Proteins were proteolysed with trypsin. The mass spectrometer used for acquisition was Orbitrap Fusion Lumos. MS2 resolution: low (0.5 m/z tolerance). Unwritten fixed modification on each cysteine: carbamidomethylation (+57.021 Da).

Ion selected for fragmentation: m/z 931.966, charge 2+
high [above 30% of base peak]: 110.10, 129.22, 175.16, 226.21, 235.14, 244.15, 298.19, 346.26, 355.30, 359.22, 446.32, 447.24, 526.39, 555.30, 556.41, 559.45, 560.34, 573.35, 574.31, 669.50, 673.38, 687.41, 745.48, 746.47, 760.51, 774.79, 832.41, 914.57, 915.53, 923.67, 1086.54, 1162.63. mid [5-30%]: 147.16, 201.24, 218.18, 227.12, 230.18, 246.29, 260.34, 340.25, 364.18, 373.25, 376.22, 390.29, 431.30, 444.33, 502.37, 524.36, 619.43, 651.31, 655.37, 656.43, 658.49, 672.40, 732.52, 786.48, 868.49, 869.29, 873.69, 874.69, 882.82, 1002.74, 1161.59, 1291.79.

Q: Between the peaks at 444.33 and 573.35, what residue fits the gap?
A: The residue matching the gap of 129.02 is glutamate (E), residue mass 129.04.

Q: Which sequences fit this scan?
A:
- VTDKEECQQSVLSAIR (prob. 0.99)

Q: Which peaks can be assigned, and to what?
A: 446.32 (y4), 175.16 (y1), 559.45 (y5), 573.35 (b5), 555.30 (b5-H2O), 359.22 (y3), 745.48 (y7), 298.19 (b3-H2O), 873.69 (y8 or y15-H2O++), 444.33 (b4), 201.24 (b2), 658.49 (y6), 1161.59 (y10)

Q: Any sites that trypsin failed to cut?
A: 1, on the C-terminal side of K4.

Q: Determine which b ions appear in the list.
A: b2, b4 and b5.

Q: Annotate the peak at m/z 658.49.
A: The m/z 658.49 peak is y6, meaning the last 6 residues (VLSAIR), charge 1+.

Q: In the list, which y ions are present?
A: y1, y3, y4, y5, y6, y7 and y10.